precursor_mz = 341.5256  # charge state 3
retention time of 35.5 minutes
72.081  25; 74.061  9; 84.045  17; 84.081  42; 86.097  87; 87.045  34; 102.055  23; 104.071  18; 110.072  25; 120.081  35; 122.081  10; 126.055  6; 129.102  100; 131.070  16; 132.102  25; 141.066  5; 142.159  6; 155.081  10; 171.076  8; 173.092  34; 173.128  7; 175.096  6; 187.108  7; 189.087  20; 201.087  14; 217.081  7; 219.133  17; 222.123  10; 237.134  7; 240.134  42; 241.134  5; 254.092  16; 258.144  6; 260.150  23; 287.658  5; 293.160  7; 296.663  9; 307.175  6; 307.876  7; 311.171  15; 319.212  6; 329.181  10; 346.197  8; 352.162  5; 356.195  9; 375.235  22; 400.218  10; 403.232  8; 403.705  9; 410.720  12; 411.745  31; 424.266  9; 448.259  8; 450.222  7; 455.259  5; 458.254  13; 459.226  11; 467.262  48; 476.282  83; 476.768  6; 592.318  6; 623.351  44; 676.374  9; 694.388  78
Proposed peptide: AEKAFTRSI
Certainty: 0.99
Modified residues: none
Formula: C45H75N13O14
Calculated mass: 1021.5556 Da
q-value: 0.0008
Peak identities: 74.06 -> imm. T | 84.05 -> imm. E-H2O | 84.08 -> imm. K-NH3 | 86.10 -> imm. L/I | 102.06 -> imm. E | 120.08 -> imm. F | 132.10 -> y1 | 173.09 -> a2 | 201.09 -> b2 | 219.13 -> y2 | 240.13 -> internal-EK-H2O | 258.14 -> internal-EK | 311.17 -> b3-H2O | 329.18 -> b3 | 375.24 -> y3 | 400.22 -> b4 | 403.23 -> y7-NH3²⁺ | 411.75 -> y7²⁺ | 467.26 -> y8-H2O²⁺ | 476.28 -> y4 | 623.35 -> y5 | 676.37 -> y6-H2O | 694.39 -> y6

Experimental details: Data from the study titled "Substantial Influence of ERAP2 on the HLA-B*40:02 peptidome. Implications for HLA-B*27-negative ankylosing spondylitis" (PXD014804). The sample was prepared from Homo sapiens. Enzyme field: none; sample not digested. Peptides were fragmented with HCD and the spectra were recorded on Q Exactive.